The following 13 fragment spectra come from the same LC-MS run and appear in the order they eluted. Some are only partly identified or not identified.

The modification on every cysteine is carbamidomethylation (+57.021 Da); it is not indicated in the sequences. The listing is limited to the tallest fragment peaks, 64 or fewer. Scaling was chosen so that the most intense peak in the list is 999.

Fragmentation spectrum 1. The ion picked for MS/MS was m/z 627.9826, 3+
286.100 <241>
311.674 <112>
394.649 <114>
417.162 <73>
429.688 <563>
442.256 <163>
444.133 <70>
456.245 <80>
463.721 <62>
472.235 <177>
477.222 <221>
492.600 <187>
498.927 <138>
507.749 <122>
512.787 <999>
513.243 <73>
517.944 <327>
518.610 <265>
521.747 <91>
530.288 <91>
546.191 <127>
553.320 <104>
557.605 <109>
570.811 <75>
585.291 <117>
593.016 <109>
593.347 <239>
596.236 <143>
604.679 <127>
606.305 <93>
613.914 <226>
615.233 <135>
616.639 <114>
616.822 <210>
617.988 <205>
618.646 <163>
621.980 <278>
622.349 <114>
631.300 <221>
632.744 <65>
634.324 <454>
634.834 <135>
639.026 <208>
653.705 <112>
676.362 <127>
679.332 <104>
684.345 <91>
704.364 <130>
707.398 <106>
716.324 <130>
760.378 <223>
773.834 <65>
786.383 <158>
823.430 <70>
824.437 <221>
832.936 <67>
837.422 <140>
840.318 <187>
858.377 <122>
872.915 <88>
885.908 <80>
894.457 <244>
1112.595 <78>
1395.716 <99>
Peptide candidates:
1. SNEQRQDIAFAYQRR | good
Formula: C79H124N28O26
Calculated monoisotopic mass: 1880.9242 Da
Error: +1.0 ppm
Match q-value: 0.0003
Taxon: Ovis aries
Measured neutral mass: 1880.926 Da
Assigned peaks:
y4 622.35
y4++ 311.67
y7++ 456.25
y8++ 512.79
y10++ 634.32
y12+++ 517.94
b7 858.38
b7++ 429.69
b9++ 521.75
y3-NH3 442.26
y5-NH3 676.36
y6-NH3 823.43
y7-NH3 894.46
b8-H2O++ 477.22
b9-NH3++ 513.24
precursor-H2O+++ 621.98

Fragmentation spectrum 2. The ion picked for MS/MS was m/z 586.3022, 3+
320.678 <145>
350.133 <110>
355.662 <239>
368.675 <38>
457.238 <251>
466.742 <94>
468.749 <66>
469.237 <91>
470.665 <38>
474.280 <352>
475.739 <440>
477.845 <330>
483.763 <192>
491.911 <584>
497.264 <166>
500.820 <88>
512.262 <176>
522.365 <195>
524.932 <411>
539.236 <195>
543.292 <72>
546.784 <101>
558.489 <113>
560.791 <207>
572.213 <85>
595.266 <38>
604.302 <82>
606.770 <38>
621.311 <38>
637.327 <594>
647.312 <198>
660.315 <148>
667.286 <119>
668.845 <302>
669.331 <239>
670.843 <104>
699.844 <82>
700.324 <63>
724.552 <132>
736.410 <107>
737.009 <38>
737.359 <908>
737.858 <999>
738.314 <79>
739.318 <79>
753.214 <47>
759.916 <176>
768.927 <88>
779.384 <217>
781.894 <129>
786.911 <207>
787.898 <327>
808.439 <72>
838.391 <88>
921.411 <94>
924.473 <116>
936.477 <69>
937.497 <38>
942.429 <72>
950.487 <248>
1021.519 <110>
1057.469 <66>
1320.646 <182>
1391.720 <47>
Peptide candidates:
1. ALVHERDEAVYGELR | firm
Formula: C76H121N23O25
Calculated monoisotopic mass: 1755.8904 Da
Error: -3.2 ppm
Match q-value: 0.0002
Measured neutral mass: 1755.885 Da
Assigned peaks:
y5 637.33
y6 736.41
y8 936.48
y8++ 468.75
y10++ 604.30
y12++ 737.36
y12+++ 491.91
y13+++ 524.93
b8 950.49
b8++ 475.74
b9 1021.52
b10++ 560.79
b12++ 670.84
y4-NH3 457.24
y11-NH3++ 660.32
b8-H2O++ 466.74
int(YGE) 350.13
y12++ 13C 737.86

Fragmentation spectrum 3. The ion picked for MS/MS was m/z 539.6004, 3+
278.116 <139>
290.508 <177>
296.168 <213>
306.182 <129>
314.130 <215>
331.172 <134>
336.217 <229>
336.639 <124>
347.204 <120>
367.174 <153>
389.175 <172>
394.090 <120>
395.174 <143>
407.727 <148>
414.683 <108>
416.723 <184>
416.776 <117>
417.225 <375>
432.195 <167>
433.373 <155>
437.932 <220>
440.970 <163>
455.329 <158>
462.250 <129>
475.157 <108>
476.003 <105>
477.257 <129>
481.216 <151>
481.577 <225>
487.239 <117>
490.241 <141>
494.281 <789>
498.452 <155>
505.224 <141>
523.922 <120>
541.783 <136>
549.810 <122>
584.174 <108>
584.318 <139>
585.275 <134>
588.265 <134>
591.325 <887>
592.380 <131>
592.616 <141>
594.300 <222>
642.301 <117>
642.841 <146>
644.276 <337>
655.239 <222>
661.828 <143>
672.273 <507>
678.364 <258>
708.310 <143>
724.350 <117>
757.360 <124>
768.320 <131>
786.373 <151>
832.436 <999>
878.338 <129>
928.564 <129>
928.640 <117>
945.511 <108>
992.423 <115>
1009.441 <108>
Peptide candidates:
1. YNEQHIPGSPFTAR | firm
Formula: C72H105N21O22
Calculated monoisotopic mass: 1615.7743 Da
Error: +3.1 ppm
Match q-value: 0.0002
Measured neutral mass: 1615.779 Da
Assigned peaks:
y3 347.20
y4 494.28
y5 591.33
y5++ 296.17
y6 678.36
y8 832.44
y8++ 416.72
y9 945.51
y10++ 541.78
b2 278.12
b5 672.27
b5++ 336.64
y6-NH3++ 331.17
y12-NH3++ 661.83
b5-NH3 655.24
b6-NH3 768.32
b9-NH3 1009.44
b9-NH3++ 505.22
a5 644.28

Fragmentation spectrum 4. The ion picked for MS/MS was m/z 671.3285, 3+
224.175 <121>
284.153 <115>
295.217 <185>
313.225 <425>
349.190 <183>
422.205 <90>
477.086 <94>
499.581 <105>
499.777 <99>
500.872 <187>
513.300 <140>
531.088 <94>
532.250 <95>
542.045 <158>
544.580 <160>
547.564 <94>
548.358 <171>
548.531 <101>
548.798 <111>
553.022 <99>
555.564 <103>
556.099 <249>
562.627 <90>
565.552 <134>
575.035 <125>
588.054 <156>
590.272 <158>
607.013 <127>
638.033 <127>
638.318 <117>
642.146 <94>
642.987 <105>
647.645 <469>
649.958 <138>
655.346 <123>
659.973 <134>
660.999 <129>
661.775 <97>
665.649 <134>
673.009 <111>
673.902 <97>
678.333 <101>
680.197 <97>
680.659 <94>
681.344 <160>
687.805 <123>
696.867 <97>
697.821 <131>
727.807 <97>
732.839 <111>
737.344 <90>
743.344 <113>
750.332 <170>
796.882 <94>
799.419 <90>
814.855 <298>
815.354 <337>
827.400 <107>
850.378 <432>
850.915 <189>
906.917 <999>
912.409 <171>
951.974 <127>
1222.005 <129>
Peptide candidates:
1. AKLAEQAERYDDMAAAMK | good
Formula: C84H138N24O29S2
Calculated monoisotopic mass: 2010.9503 Da
Error: +6.6 ppm
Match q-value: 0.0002
Measured neutral mass: 2010.964 Da
Assigned peaks:
y3 349.19
y7 737.34
y13++ 750.33
y14++ 814.86
y15++ 850.38
y16++ 906.92
y17+++ 647.65
b3 313.23
b5 513.30
b11++ 638.32
b14++ 796.88
b3-H2O 295.22
precursor-NH3+++ 665.65
y14++ 13C 815.35

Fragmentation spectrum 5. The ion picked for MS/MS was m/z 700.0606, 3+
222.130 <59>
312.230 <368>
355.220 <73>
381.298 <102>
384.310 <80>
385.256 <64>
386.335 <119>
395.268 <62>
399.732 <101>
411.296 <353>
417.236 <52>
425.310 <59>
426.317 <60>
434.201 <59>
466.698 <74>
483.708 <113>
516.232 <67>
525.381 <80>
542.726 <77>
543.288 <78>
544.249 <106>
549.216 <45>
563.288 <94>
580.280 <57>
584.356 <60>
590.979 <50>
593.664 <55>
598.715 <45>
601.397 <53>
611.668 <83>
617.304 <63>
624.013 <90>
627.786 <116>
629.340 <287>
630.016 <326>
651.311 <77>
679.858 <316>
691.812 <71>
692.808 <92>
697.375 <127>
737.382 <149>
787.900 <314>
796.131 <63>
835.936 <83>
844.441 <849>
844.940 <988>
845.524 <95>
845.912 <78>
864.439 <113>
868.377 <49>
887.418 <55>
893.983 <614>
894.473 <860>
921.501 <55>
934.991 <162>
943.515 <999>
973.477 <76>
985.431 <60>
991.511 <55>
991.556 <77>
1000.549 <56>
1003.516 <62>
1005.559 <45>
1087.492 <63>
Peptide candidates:
1. VIVVITDGRSQDDVNKIAR | good
Formula: C89H156N28O30
Calculated monoisotopic mass: 2097.1542 Da
Error: +2.7 ppm
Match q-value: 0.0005
Measured neutral mass: 2097.160 Da
Assigned peaks:
y12++ 679.86
y13++ 737.38
y14++ 787.90
y15++ 844.44
y16++ 893.98
y17++ 943.52
y17+++ 629.34
b3 312.23
b4 411.30
y5-NH3 584.36
y7-NH3++ 399.73
y15-NH3++ 835.94
y17-NH3++ 934.99
y18-NH3++ 991.56
y15++ 13C 844.94

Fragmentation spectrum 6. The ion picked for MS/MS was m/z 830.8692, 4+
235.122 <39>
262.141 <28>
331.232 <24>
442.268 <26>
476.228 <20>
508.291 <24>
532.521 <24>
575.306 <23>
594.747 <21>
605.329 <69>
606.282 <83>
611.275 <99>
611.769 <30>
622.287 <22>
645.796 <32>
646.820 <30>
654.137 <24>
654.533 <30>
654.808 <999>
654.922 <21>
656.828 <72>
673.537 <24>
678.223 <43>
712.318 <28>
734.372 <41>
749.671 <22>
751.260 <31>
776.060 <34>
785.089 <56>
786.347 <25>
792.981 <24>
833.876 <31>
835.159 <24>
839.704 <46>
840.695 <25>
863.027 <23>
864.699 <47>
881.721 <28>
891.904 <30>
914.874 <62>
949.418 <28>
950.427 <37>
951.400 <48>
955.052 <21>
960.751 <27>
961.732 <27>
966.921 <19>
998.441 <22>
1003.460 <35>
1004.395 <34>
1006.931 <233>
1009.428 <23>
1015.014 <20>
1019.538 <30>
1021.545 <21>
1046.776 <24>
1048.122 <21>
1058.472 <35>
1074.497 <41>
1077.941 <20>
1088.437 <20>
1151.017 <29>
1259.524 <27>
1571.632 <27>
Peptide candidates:
1. LAKEYEATLEDCCAKDDPHACYATVFDK | good
Formula: C142H214N36O50S3
Calculated monoisotopic mass: 3319.4472 Da
Error: +0.2 ppm
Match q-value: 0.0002
Taxon: Ovis aries
Measured neutral mass: 3319.448 Da
Assigned peaks:
y2 262.14
y8 1003.46
y9 1074.50
y10++ 606.28
y11++ 654.81
y14++ 833.88
y22+++ 863.03
b4 442.27
b5 605.33
b6 734.37
b9 1019.54
b12++ 712.32
b15++ 891.90
b16++ 949.42
b17++ 1006.93
b19+++ 749.67
y11-H2O++ 645.80
y18-H2O++ 1077.94

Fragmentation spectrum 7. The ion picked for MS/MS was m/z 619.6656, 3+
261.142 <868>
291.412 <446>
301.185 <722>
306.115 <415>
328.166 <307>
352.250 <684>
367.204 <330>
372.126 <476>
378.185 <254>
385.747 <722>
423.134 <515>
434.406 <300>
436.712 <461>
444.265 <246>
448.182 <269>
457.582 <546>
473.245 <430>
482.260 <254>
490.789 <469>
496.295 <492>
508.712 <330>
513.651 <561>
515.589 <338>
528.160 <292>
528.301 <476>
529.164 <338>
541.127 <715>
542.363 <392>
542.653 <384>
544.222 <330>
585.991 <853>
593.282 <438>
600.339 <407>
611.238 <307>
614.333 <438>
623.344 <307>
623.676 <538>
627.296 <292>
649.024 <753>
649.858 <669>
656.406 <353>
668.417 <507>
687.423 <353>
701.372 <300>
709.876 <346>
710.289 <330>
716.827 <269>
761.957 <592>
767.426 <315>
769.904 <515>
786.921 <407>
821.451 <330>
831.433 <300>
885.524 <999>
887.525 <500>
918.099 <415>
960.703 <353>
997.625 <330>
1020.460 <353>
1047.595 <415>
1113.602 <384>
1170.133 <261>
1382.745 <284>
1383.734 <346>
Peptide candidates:
1. TPQISMSDIDLNLKGPK | good
Formula: C80H137N21O27S
Calculated monoisotopic mass: 1855.9713 Da
Error: +1.9 ppm
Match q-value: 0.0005
Measured neutral mass: 1855.975 Da
Assigned peaks:
y3 301.19
y5 542.36
y6 656.41
y11++ 600.34
y9-NH3++ 490.79
b14-H2O++ 769.90

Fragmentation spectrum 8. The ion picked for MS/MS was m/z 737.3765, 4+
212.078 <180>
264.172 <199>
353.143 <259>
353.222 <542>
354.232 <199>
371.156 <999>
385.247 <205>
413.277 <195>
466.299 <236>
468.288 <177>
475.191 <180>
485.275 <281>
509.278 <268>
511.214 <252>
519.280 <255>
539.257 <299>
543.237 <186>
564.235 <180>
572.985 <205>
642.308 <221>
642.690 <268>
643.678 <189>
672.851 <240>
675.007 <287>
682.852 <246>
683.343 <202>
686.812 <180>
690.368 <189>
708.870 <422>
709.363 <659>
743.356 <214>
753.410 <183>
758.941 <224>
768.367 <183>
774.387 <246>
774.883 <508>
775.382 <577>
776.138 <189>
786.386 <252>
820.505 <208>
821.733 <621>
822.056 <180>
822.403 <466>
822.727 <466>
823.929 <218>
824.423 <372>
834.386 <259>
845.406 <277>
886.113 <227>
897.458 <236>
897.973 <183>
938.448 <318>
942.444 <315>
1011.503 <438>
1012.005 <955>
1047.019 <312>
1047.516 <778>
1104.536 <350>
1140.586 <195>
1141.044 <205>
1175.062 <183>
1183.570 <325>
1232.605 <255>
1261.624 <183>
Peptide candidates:
1. VIISAPSADAPMFVMGVNHEKYNNTLK | good
Formula: C131H208N34O39S2
Calculated monoisotopic mass: 2945.4779 Da
Error: -0.4 ppm
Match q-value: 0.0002
Measured neutral mass: 2945.477 Da
Assigned peaks:
y12++ 708.87
y13++ 774.39
y14++ 823.93
y15++ 897.46
y17++ 1011.50
y18++ 1047.02
y19++ 1104.54
y21++ 1183.57
y22+++ 821.73
y23+++ 845.41
b4 413.28
y21-NH3++ 1175.06
b5-H2O 466.30
int(PSAD) 371.16
int(IISA) 385.25
y17++ 13C 1012.01

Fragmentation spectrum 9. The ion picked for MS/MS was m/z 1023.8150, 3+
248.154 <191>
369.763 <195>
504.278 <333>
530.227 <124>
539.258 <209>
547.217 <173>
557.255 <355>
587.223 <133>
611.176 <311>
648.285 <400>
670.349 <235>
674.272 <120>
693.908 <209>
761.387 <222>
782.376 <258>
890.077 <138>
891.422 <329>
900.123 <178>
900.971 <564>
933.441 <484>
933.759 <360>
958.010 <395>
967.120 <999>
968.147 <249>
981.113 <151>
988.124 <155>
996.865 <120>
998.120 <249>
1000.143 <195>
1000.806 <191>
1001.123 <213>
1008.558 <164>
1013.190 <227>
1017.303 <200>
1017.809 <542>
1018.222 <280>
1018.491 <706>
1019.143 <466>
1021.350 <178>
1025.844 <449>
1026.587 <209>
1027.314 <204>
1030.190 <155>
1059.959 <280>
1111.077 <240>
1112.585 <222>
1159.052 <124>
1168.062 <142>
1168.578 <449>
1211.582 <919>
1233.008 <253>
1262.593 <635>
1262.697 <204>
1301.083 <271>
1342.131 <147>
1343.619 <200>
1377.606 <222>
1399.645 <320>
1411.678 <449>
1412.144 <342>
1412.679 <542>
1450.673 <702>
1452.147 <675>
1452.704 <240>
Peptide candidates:
1. AVTDCTSNFCLFQSTSKDLLFRDDTK | good
Formula: C131H205N35O46S2
Calculated monoisotopic mass: 3068.4219 Da
Error: +0.4 ppm
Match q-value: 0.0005
Measured neutral mass: 3068.423 Da
Assigned peaks:
y8++ 504.28
y15++ 900.97
y19++ 1168.06
y20++ 1211.58
y22++ 1342.13
y23++ 1399.65
b5 547.22
y19-H2O++ 1159.05
precursor-H2O+++ 1017.81

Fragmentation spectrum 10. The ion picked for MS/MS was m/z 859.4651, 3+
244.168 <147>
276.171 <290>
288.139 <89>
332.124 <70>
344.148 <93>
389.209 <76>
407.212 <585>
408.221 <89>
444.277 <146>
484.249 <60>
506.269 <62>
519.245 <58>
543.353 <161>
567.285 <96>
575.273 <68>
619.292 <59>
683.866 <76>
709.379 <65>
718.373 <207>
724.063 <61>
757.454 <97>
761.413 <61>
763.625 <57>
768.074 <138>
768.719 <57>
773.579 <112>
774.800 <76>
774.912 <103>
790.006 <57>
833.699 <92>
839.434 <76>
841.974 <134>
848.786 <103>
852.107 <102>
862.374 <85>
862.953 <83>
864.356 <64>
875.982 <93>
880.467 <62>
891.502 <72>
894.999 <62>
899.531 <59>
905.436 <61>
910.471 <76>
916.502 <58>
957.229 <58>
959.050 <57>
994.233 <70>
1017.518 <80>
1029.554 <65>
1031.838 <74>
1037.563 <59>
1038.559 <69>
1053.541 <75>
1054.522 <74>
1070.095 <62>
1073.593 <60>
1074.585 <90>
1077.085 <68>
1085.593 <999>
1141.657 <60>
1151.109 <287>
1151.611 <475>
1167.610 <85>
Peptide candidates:
1. FKMPSFGVSAPSKAIEAAVDVSLPK | good
Formula: C118H190N28O34S
Calculated monoisotopic mass: 2575.3720 Da
Error: +0.6 ppm
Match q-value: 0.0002
Taxon: Ovis aries
Measured neutral mass: 2575.373 Da
Assigned peaks:
y2 244.17
y4 444.28
y5 543.35
y7 757.45
y9 899.53
y11 1141.66
y17++ 841.97
y18++ 891.50
y22++ 1085.59
y22+++ 724.06
y23++ 1151.11
b2 276.17
b3 407.21
b14++ 718.37
b15++ 774.91
b16++ 839.43
b18++ 910.47
b20++ 1017.52
y10-NH3++ 506.27
y22-NH3++ 1077.09
b14-H2O++ 709.38
y23++ 13C 1151.61

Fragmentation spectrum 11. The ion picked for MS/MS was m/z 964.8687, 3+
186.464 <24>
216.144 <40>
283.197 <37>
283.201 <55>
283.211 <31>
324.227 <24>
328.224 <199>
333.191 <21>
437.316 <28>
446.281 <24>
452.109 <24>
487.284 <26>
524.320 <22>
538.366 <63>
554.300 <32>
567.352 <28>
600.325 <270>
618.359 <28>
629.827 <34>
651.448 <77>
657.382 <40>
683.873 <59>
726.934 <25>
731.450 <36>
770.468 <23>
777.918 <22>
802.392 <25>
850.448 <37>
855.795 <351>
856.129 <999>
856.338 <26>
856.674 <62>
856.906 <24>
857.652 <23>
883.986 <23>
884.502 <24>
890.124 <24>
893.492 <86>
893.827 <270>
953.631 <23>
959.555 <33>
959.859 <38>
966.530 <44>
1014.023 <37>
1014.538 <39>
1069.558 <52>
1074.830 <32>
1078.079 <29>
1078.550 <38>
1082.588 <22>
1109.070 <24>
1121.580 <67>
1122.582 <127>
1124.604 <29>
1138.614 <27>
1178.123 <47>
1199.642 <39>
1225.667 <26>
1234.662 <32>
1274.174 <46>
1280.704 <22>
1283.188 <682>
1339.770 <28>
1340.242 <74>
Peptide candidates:
1. TIIPLISQCTPKVELPQDQLATLTGR | good
Formula: C127H218N34O40S
Calculated monoisotopic mass: 2891.5790 Da
Error: +1.8 ppm
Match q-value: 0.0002
Measured neutral mass: 2891.584 Da
Assigned peaks:
y3 333.19
y4 446.28
y6 618.36
y7 731.45
y11 1199.64
y11++ 600.33
y18++ 1014.02
y19++ 1078.08
y20++ 1121.58
y21++ 1178.12
y22++ 1234.66
y23++ 1283.19
y23+++ 855.80
y24+++ 893.49
b3 328.22
b5 538.37
b6 651.45
b23++ 1280.70
y19-NH3++ 1069.56
y22-H2O++ 1225.67
y23-H2O++ 1274.17
int(IIP) 324.23
int(IIPL) 437.32
int(PKVEL) 567.35
y23+++ 13C 856.13

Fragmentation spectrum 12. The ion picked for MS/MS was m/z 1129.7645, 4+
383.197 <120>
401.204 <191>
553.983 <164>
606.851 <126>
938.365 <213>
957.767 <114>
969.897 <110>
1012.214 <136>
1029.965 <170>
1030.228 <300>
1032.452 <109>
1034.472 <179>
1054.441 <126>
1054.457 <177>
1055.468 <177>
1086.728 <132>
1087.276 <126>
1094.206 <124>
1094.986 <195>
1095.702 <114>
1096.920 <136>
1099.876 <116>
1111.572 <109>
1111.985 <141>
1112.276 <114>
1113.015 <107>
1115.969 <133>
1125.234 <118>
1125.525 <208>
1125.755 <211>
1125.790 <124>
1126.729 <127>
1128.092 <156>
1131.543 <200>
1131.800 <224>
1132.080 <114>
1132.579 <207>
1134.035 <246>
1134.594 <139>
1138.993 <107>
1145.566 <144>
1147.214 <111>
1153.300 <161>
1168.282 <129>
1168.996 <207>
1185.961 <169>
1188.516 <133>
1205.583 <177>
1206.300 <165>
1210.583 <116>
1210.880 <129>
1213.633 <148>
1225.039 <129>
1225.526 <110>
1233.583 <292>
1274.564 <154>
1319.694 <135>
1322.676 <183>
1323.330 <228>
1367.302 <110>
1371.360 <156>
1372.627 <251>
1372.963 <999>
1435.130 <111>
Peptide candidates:
1. ATEVPLSWDSFNKGDCFIIDLGAEIYQWCGSSCNKYER | tentative
Measured neutral mass: 4515.029 Da
Assigned peaks:
y17++ 1054.46
y20++ 1225.04
y23++ 1435.13
y34+++ 1372.63
b4 401.20
b11 1233.58
b18++ 1034.47
b4-H2O 383.20
a11 1205.58
precursor-NH3++++ 1125.53
y34+++ 13C 1372.96

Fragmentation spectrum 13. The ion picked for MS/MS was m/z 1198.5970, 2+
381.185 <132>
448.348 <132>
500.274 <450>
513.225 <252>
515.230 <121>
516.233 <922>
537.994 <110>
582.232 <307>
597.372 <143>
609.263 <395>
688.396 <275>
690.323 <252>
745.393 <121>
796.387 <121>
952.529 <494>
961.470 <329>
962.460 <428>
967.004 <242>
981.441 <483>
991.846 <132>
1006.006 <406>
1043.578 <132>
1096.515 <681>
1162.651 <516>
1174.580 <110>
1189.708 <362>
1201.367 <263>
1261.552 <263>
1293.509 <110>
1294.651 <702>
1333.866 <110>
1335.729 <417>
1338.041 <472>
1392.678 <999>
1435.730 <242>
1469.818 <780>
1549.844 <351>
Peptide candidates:
1. SGTTWVSEILDLIYQEGDLEK | tentative
Measured neutral mass: 2395.179 Da
Assigned peaks:
y6 690.32
y8 981.44
y12 1435.73
b9 961.47
b5-H2O 515.23

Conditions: The sample under study is from Ovis aries. For digestion, trypsin was used. Instrument of acquisition: timsTOF Pro.